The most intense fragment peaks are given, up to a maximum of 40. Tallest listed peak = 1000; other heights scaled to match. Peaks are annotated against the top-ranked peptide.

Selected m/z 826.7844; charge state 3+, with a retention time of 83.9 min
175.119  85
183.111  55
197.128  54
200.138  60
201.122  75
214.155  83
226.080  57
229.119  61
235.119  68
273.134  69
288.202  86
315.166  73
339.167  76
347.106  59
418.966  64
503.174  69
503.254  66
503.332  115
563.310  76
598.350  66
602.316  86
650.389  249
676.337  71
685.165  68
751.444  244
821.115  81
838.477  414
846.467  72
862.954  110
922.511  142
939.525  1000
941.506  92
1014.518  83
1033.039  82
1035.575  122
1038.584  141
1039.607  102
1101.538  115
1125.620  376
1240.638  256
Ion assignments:
* 175.119 = y1 +R
* 288.202 = y2 +L
* 503.332 = y4 +SK
* 650.389 = y5 +F
* 751.444 = y6 +T
* 838.477 = y7 +S
* 939.525 = y8 +T
* 1038.584 = y9 +V
* 1125.620 = y10 +S
* 563.310 = y10 2+
* 1240.638 = y11 +D
* 941.506 = y16 2+
* 200.138 = y3-NH3 2+
* 922.511 = y8-NH3
* 339.167 = b3-NH3
* 1035.575 = b9-NH3
* 214.155 = a2
* 821.115 = precursor-NH3 3+
* 183.111 = internal VT-H2O
* 201.122 = internal VT
* 229.119 = internal LD
Peptide matches:
1. QLNLKLLDNWDSVTSTFSKLR: 99%
Chemical formula: C111H180N30O34; Intensity explained: 73%; Backbone bonds with an ion: 11 of 20; Species: Homo sapiens; Precursor neutral mass: 2477.331 Da; Residues whose order the peaks leave open: Q1-K5, L6-W10, S18-K19

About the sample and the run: The origin of the sample is Homo sapiens. Digestion of the proteins employed trypsin. MS/MS fragmentation: HCD.